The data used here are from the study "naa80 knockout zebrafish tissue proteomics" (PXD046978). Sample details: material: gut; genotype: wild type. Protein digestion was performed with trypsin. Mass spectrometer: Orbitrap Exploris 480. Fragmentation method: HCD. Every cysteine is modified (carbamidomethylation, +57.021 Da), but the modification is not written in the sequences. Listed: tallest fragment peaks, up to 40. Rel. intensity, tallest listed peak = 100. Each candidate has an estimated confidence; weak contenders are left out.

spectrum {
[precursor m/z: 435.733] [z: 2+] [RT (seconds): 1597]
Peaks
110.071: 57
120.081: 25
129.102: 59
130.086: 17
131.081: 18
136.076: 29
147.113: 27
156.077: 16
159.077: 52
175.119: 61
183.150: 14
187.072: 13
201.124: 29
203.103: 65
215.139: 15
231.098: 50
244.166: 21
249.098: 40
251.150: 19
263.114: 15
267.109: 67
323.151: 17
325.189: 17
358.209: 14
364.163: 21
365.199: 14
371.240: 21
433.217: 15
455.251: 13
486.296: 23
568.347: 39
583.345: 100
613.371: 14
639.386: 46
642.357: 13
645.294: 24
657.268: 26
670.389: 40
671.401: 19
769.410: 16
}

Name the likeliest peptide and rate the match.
{"TGEPPLEK": "99%"}

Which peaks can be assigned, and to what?
129.102 y1-H2O+
130.086 y1-NH3+
131.081 a2+
147.113 y1+
159.077 b2+
486.296 y4+
583.345 y5+
769.410 y7+

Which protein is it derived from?
Cytochrome P450 8B2 (cyp8b1.2, A8KBX6), residues 30 to 37 (other genes whose proteins hold it: 2).

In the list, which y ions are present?
y1, y4, y5 and y7.

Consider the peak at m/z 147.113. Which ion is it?
That's y1+ at m/z 147.113, in other words the last residue (K), charge 1+.

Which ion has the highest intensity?
m/z 583.345 is labelled y5+, which refers to the last 5 residues (PPLEK), charge 1+.